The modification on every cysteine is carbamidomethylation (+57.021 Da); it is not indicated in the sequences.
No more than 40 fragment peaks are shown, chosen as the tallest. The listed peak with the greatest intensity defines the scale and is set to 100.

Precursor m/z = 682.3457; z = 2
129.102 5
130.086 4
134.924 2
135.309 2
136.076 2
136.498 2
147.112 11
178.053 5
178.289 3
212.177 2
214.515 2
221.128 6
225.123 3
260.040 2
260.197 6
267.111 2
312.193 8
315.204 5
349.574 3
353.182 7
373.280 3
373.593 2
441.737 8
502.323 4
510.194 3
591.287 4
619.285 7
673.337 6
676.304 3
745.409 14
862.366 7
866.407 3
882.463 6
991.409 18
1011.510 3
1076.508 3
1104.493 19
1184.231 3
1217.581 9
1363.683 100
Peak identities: y1-H2O = 129.102 | y1-NH3 = 130.086 | y1 = 147.112 | b2 = 225.123 | y2 = 260.197 | EH internal = 267.111 | b3 = 353.182 | y3 = 373.280 | y8 2+ = 441.737 | y4 = 502.323 | a5 = 591.287 | b5 = 619.285 | prec-H2O 2+ = 673.337 | b6 = 676.304 | y7 = 745.409 | b8 = 862.366 | y8 = 882.463 | b9 = 991.409 | y9 = 1011.510 | b10 = 1104.493 | b11 = 1217.581 | prec = 1363.683
ID: [Gln->pyro-Glu]-QLQEHGADELLK
Conf.: 99%
Elemental formula: C59H94N16O21; Precursor mass error: -0.8 ppm; Explained intensity: 82%; Backbone bonds with an ion: 9 of 11; Protein: Actin-related protein 2/3 complex subunit 2 (Arpc2, Q9VIM5); Location: 66-77; Observed mass: 1362.677 Da

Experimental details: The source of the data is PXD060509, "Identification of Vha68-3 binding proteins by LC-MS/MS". The specimen is from Drosophila melanogaster. Conditions of this sample: strain: S2 cell line; material: cells; extract: anti-HA immunoprecipitate, in-gel digest. Protein digestion was performed with trypsin. For these measurements the instrument was Orbitrap Fusion Lumos. Processing: isotope clusters collapsed and converted to charge 1; other peaks left as measured.